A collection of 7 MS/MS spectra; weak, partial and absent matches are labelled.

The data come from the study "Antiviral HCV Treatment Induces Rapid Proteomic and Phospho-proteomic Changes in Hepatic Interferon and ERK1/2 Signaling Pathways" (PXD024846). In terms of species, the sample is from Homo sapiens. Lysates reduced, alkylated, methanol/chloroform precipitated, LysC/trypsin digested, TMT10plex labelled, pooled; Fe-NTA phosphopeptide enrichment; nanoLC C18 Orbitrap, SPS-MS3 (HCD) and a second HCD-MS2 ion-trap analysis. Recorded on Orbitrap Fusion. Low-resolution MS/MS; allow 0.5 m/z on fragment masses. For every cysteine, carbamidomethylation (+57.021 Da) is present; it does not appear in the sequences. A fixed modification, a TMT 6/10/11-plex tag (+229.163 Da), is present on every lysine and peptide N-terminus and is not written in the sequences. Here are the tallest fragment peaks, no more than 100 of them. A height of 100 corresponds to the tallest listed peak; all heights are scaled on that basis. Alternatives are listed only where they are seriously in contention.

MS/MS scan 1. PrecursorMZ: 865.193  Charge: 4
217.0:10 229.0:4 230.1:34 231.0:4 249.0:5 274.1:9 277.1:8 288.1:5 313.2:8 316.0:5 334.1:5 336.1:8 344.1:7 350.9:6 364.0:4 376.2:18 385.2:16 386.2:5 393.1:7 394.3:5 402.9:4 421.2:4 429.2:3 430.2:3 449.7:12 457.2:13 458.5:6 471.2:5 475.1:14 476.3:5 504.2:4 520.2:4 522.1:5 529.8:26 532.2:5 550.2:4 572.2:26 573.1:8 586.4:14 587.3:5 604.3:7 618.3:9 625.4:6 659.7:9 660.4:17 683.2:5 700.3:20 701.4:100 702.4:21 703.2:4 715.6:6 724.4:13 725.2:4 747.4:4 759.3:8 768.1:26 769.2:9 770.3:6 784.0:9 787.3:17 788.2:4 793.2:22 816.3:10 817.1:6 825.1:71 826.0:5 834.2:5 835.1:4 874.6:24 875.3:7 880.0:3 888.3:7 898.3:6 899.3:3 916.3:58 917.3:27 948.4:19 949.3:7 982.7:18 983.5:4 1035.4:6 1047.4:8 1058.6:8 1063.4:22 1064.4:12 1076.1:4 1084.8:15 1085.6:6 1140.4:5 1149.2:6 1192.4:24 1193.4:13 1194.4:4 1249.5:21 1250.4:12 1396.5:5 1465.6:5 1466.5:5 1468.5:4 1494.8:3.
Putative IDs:
1. NIDQSEFEGFS(+79.97)FVNSEFLKPEVK, 0.98
Peak identities: 316.0 = a1+; 344.1 = b1+; 376.2 = y1+; 429.2 = a2+; 457.2 = b2+; 475.1 = y2+; 476.3 = y2+ iso1; 529.8 = y5++; 572.2 = b3+; 573.1 = b3+ iso1; 586.4 = y6++; 604.3 = y3+; 659.7 = y7++; 700.3 = b4+; 701.4 = y4+; 702.4 = y4+ iso1; 724.4 = y8++; 759.3 = a5+; 768.1 = y9++; 787.3 = b5+; 788.2 = b5+ iso1; 825.1 = y10++; 874.6 = y11++; 916.3 = b6+; 917.3 = b6+ iso1; 948.4 = y12++; 982.7 = y13-H3PO4++; 1035.4 = a7+; 1058.6 = y5+; 1063.4 = b7+; 1064.4 = b7+ iso1; 1084.8 = y15-H3PO4++; 1149.2 = y16-H3PO4++; 1192.4 = b8+; 1193.4 = b8+ iso1; 1249.5 = b9+; 1250.4 = b9+ iso1; 1396.5 = b10+; 1465.6 = b11-H3PO4+; 1466.5 = b11-H3PO4+ iso1

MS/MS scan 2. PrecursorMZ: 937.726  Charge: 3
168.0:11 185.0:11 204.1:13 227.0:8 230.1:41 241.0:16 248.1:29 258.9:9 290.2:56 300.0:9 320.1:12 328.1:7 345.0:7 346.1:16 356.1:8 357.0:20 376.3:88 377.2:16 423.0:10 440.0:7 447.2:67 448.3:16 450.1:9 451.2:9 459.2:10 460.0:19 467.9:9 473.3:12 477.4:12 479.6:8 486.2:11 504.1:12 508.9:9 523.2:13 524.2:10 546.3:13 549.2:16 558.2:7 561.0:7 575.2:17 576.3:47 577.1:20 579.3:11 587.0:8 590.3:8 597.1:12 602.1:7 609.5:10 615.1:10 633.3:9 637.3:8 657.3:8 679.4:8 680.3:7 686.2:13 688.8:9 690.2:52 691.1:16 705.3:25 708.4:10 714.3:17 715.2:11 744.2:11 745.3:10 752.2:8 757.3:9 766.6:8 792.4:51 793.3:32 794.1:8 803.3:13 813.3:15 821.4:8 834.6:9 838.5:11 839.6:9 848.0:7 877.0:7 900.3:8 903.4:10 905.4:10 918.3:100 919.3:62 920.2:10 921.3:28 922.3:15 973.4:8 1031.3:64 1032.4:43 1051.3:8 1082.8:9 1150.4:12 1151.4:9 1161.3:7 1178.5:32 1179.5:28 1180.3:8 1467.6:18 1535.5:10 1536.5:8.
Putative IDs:
1. DDDDIDLFGS(+79.97)DDEEESEEAK, 0.98
Peak identities: 345.0 = b1+; 376.3 = y1+; 377.2 = y1+ iso1; 447.2 = y2+; 448.3 = y2+ iso1; 558.2 = y3-H2O+; 575.2 = b3+; 576.3 = y3+; 577.1 = y3+ iso1; 690.2 = b4+; 691.1 = b4+ iso1; 705.3 = y4+; 792.4 = y5+; 793.3 = y5+ iso1; 803.3 = b5+; 900.3 = b6-H2O+; 903.4 = y6-H2O+; 918.3 = b6+; 919.3 = b6+ iso1; 921.3 = y6+; 922.3 = y6+ iso1; 1031.3 = b7+; 1032.4 = b7+ iso1; 1150.4 = a8+; 1178.5 = b8+; 1179.5 = y8+; 1535.5 = y12-H3PO4+; 1536.5 = y12-H3PO4+ iso1

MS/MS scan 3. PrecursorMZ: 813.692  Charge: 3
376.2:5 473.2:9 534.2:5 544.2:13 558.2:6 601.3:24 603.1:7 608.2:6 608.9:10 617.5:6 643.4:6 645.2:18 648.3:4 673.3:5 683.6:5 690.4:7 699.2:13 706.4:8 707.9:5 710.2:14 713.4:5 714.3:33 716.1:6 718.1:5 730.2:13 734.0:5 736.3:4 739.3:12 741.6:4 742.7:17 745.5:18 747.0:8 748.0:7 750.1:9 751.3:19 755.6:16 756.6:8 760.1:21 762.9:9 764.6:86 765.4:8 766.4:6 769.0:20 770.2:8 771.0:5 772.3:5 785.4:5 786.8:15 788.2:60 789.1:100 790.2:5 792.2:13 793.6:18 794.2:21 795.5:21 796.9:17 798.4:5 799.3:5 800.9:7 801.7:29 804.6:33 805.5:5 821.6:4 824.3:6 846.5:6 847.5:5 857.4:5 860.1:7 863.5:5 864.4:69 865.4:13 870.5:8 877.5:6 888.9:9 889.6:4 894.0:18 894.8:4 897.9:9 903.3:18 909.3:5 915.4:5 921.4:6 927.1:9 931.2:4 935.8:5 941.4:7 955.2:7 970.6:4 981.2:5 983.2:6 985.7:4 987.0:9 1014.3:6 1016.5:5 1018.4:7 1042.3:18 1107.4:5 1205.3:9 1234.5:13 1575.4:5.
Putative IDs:
1. LSYLSAPGSEYSM(+15.99)YSTDS(+79.97)R, 0.70
2. LSYLSAPGSEYSM(+15.99)YST(+79.97)DSR, 0.20
3. LSYLSAPGSEYSM(+15.99)YS(+79.97)TDSR, 0.05
Too few site-determining ions to place the modification firmly.
Peak identities (first sequence): 544.2 = b9-H2O++; 558.2 = y4+; 608.9 = b10-H2O++; 645.2 = y5+; 699.2 = b11++; 706.4 = b4+; 710.2 = y6-H3PO4+; 739.3 = y13-H3PO4++; 742.7 = b12++; 788.2 = y13++; 793.6 = b5+; 846.5 = b6-H2O+; 857.4 = y7-H3PO4+; 864.4 = b6+; 865.4 = b6+ iso1; 888.9 = b14-H2O++; 897.9 = b14++; 955.2 = y7+; 1042.3 = y8+; 1107.4 = y9-H3PO4+; 1205.3 = y9+; 1234.5 = b10+; 1575.4 = y13+

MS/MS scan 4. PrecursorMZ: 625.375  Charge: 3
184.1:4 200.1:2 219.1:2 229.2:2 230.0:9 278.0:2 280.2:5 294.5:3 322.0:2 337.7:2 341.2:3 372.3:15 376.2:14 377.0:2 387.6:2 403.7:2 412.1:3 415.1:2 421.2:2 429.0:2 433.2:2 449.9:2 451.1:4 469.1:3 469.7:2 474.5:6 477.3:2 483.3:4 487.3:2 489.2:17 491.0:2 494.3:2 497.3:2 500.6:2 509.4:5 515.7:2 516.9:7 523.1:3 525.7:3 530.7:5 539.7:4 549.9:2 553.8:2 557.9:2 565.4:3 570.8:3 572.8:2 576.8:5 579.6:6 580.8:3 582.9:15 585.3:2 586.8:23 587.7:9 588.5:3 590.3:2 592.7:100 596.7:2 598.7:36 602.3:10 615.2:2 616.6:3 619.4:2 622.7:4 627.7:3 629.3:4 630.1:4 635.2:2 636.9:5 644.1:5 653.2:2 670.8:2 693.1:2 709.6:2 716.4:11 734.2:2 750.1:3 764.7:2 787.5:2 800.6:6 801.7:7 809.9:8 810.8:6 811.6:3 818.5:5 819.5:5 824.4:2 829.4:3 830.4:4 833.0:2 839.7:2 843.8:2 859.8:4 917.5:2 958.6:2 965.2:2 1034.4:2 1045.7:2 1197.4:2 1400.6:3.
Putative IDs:
1. KSS(+79.97)GFLNLIK, 0.90
2. KS(+79.97)SGFLNLIK, 0.10
Too few site-determining ions to place the modification firmly.
Peak identities (first sequence): 372.3 = b3-H3PO4++; 376.2 = y1+; 377.0 = y1+ iso1; 474.5 = b5-H3PO4++; 489.2 = y2+ or y6++; 530.7 = b6-H3PO4++; 592.7 = precursor-H3PO4+++; 602.3 = y3+; 636.9 = b7++; 716.4 = y4+; 750.1 = b9++

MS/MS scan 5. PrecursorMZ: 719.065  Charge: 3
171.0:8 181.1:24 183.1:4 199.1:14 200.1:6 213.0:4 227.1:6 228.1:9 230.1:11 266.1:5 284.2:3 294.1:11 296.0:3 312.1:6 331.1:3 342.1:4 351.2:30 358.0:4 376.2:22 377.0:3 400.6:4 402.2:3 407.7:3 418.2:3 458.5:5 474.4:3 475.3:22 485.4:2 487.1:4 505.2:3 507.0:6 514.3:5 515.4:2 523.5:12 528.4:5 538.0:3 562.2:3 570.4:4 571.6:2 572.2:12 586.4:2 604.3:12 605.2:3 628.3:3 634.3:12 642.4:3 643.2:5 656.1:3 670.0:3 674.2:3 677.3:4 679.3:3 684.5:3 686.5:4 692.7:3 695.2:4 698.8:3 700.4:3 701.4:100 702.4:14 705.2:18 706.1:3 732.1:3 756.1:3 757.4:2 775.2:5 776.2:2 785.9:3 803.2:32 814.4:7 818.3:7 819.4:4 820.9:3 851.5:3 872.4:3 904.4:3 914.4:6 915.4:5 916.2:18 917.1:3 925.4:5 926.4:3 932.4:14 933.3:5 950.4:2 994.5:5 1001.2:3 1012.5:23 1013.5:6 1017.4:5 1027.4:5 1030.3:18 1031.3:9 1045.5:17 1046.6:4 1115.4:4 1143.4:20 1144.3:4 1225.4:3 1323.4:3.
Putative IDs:
1. TSS(+79.97)FALNLPTLPEVK, 0.90
2. TS(+79.97)SFALNLPTLPEVK, 0.10
Too few site-determining ions to place the modification firmly.
Peak identities (first sequence): 331.1 = b1+; 351.2 = y4++; 376.2 = y1+; 418.2 = b2+; 475.3 = y2+; 487.1 = b3-H3PO4+; 523.5 = b8-H3PO4++; 572.2 = b8++ or b9-H3PO4++; 604.3 = y3+; 605.2 = y3+ iso1; 634.3 = b4-H3PO4+; 701.4 = y4+; 702.4 = y4+ iso1; 705.2 = b5-H3PO4+; 706.1 = b5-H3PO4+ iso1; 732.1 = b4+; 785.9 = y12++; 803.2 = b5+; 814.4 = y5+; 818.3 = b6-H3PO4+; 819.4 = b6-H3PO4+ iso1; 916.2 = b6+; 917.1 = b6+ iso1; 932.4 = b7-H3PO4+; 933.3 = b7-H3PO4+ iso1; 1012.5 = y7+; 1013.5 = y7+ iso1; 1030.3 = b7+; 1031.3 = b7+ iso1; 1045.5 = b8-H3PO4+; 1046.6 = b8-H3PO4+ iso1; 1143.4 = b8+; 1144.3 = b8+ iso1

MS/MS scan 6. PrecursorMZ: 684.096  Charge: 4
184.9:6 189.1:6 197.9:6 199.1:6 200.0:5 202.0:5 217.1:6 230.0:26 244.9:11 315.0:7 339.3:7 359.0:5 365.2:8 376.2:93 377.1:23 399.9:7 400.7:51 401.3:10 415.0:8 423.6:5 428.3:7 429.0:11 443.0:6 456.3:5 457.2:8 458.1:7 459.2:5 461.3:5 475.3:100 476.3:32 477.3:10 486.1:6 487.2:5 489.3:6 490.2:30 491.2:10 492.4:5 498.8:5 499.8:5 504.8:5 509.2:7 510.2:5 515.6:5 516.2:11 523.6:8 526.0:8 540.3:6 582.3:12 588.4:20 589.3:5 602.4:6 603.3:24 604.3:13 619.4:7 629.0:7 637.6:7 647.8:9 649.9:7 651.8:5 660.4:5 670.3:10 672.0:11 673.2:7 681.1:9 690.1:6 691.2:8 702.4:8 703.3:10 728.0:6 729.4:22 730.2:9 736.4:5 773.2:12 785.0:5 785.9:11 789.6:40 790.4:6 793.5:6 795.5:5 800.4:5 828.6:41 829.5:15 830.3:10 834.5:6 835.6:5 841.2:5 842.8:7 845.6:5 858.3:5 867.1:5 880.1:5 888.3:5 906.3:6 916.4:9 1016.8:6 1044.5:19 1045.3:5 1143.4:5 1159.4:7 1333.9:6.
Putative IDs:
1. FIIGS(+79.97)VSEDNSEDEISNLVK, 0.60
2. FIIGSVSEDNS(+79.97)EDEISNLVK, 0.20
3. FIIGSVS(+79.97)EDNSEDEISNLVK, 0.15
Too few site-determining ions to place the modification firmly.
Peak identities (first sequence): 365.2 = b5-H3PO4++; 376.2 = y1+; 475.3 = y2+; 476.3 = y2+ iso1; 490.2 = b2+; 491.2 = b2+ iso1; 516.2 = y7++; 588.4 = y3+; 589.3 = y3+ iso1; 603.3 = b3+; 604.3 = b3+ iso1; 660.4 = b4+; 702.4 = y4+; 729.4 = b5-H3PO4+; 789.6 = y5+; 790.4 = y5+ iso1; 828.6 = b6-H3PO4+; 829.5 = b6-H3PO4+ iso1; 916.4 = b14++; 1044.5 = b8-H3PO4+; 1045.3 = b8-H3PO4+ iso1

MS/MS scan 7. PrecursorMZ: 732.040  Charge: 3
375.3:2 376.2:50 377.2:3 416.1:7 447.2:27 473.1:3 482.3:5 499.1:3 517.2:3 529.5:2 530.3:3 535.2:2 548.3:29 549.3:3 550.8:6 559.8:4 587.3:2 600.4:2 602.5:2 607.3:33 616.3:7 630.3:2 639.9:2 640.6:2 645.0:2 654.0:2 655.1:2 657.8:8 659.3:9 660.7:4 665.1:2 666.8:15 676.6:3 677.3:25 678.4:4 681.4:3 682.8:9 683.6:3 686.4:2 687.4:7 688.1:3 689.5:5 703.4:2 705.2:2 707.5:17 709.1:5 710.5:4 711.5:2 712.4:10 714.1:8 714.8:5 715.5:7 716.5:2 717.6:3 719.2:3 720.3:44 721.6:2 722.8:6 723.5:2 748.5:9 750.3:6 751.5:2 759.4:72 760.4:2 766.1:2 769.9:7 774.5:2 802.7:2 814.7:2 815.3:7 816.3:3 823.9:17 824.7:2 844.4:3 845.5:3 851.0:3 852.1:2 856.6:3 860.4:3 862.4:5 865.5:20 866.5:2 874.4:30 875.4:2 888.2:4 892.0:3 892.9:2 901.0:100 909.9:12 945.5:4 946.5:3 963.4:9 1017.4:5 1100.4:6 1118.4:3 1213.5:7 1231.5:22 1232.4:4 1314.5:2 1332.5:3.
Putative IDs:
1. TFTT(+79.97)QETITNAETAK, 0.45
2. TFT(+79.97)TQETITNAETAK, 0.35
3. T(+79.97)FTTQETITNAETAK, 0.15
Too few site-determining ions to place the modification firmly.
Peak identities (first sequence): 376.2 = y1+; 377.2 = y1+ iso1; 447.2 = y2+; 482.3 = y7++; 548.3 = y3+; 549.3 = y3+ iso1; 607.3 = b8-H2O++; 657.8 = b9-H2O++; 659.3 = y4-H2O+; 666.8 = b9++; 677.3 = y4+; 678.4 = y4+ iso1; 748.5 = y5+; 759.4 = b11++; 823.9 = b12++; 844.4 = y6-H2O+; 862.4 = y6+; 865.5 = b13-H2O++; 874.4 = b13++; 901.0 = b14-H2O++; 909.9 = b14++; 963.4 = y7+; 1017.4 = b6+; 1100.4 = b7-H2O+; 1118.4 = b7+; 1213.5 = b8-H2O+; 1231.5 = b8+; 1232.4 = b8+ iso1; 1332.5 = b9+